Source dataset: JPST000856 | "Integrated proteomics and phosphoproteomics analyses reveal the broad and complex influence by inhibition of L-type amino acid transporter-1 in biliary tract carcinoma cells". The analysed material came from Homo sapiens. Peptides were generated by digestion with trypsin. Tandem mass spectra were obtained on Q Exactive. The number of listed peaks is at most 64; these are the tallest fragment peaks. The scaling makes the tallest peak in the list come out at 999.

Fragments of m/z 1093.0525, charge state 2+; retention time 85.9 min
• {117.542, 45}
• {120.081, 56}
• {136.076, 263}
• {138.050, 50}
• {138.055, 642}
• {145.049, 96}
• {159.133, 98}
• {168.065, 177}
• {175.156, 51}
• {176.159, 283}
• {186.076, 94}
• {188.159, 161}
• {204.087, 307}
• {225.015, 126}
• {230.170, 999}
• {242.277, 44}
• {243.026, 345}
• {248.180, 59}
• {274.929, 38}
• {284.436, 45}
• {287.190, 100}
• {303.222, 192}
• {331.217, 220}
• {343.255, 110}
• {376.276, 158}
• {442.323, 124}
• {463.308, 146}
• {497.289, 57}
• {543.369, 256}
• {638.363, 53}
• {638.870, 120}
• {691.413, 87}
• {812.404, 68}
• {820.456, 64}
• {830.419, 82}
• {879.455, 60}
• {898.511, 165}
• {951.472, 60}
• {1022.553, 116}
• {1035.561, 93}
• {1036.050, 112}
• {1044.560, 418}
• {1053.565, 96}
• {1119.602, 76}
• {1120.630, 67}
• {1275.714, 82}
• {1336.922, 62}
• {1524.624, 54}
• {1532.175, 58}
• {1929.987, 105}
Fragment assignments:
376.276: y1
463.308: y2
691.413: y4
820.456: y5
1119.602: y7
1275.714: y8
638.363: y8++
331.217: b1
830.419: y12-H3PO4++
497.289: b3-H3PO4
812.404: b6-H3PO4
303.222: a1
230.170: cleaved tag
Candidate: [TMT6plex]-TPS[Phospho]EADRWLEEVSK[TMT6plex]
ID confidence: 0.95
Modifications: a TMT 6/10/11-plex tag on the N-terminus, phosphorylation on S3 and a TMT 6/10/11-plex tag on K14 | Theoretical neutral mass: 2184.0870 Da | Explained intensity: 31% | Cleavages seen: 7 of 13 | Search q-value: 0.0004 | Protein's organism: Homo sapiens | Measured neutral mass: 2184.090 Da | Order not shown by the fragments: P2-D6, W8-L9, E11-V12